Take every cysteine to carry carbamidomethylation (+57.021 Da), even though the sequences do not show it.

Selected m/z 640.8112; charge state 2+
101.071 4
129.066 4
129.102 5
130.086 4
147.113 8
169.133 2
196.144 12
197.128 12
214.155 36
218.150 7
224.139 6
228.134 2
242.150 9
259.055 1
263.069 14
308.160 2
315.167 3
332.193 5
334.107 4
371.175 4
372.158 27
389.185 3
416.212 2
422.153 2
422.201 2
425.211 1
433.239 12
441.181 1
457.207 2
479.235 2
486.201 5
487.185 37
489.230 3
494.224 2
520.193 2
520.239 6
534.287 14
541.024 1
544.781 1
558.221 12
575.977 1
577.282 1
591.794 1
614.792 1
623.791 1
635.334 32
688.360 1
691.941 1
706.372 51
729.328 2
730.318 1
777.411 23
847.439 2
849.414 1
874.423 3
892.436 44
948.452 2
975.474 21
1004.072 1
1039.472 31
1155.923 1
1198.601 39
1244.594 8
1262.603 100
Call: QIM[Oxidation]DAATTTNAK
How sure: near certain
Chemical formula: C51H89N15O21S; Precursor error: +0.0 ppm; Share of listed intensity explained: 67%; Cleavages seen: 10 of 11; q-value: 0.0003
Fragment assignments: 706.372 = y7 | 892.436 = y9 | 487.185 = b4-NH3 | 214.155 = a2 | 635.334 = y6 | 1039.472 = y10 | 372.158 = b3-NH3 | 777.411 = y8 | 975.474 = y10-CH4SO | 534.287 = y5 | 263.069 = internal M[Oxidation]D | 433.239 = y4 | 558.221 = b5-NH3 | 242.150 = b2 | 147.113 = y1 | 218.150 = y2 | 224.139 = b2-H2O | 520.239 = y10²⁺ | 332.193 = y3 | 129.102 = y1-H2O | 486.201 = b4-H2O | 101.071 = a1 | 334.107 = internal M[Oxidation]DA | 371.175 = b3-H2O | 130.086 = y1-NH3 | 874.423 = y9-H2O | 389.185 = b3 | 315.167 = y3-NH3 | 729.328 = b7-H2O | 416.212 = y4-NH3 | 688.360 = y7-H2O

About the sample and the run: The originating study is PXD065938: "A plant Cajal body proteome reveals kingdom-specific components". The sample analysed here came from Nicotiana benthamiana. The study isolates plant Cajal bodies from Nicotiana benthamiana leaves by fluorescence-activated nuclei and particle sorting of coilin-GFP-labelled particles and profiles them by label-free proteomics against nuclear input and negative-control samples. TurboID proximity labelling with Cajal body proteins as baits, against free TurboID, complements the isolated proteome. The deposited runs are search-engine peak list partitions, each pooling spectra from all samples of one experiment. Conditions of this sample: material: leaf nuclear fractions and isolated Cajal bodies; extract: fluorescence-activated sorted nuclei and particles, crosslink reversed; method: label-free, Orbitrap Exploris 480, top20 HCD; pooled peak list. Protein digestion was performed with trypsin. The software merged each recognised isotope cluster into one peak at charge 1.